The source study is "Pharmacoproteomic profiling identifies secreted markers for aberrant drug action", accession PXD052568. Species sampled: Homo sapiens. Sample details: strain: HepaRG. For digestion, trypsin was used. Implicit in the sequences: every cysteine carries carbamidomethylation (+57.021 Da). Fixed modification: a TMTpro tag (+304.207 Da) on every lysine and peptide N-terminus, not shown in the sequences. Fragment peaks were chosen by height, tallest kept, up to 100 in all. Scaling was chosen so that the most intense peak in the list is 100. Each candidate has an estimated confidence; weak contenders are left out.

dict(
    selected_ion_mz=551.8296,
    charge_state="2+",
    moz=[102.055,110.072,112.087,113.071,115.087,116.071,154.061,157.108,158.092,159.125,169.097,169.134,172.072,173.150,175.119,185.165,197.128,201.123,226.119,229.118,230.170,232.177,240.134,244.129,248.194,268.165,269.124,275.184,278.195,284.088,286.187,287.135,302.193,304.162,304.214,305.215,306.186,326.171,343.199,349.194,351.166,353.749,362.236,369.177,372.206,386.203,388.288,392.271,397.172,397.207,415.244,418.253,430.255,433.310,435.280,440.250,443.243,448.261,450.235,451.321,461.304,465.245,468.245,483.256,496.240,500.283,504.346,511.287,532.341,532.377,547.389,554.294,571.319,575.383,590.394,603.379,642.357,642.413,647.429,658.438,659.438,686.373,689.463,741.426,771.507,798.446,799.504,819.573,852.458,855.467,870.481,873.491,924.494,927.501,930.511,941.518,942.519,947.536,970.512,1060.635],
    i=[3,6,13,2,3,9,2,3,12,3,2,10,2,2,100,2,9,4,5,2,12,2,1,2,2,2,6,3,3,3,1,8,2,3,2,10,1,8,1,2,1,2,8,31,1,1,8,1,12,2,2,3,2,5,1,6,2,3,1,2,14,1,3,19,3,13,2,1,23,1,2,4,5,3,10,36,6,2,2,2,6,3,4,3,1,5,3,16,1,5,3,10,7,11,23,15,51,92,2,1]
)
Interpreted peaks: y1 +R at 175.119 | y2 +E at 304.162 | y4 +PV at 500.283 | y5 +A at 571.319 | y6 +A at 642.357 | y7 +V at 741.426 | b1 +G at 362.236 | b2 +V at 461.304 | b3 +A at 532.341 | b4 +A at 603.379 | b6 +PV at 799.504 | y1-H2O at 157.108 | y1-NH3 at 158.092 | y2-NH3 at 287.135 | y3-NH3 at 386.203 | y4-NH3 at 483.256 | y5-NH3 at 554.294 | a2 at 433.310 | a3 at 504.346 | a4 at 575.383 | a6 at 771.507 | internal-AAP at 240.134 | internal-APV at 268.165 | internal-PVE at 326.171 | internal-APVE at 397.207 | immonium E at 102.055 | immonium R-NH3 at 112.087 | whole tag at 305.215
Sequence: GVAAPVER (prob. 99%)
Mods: only the fixed ones; Matched intensity: 40%; Bond coverage: 6 of 7; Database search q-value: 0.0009; Source protein: Peptide deformylase, mitochondrial (PDF, Q9HBH1)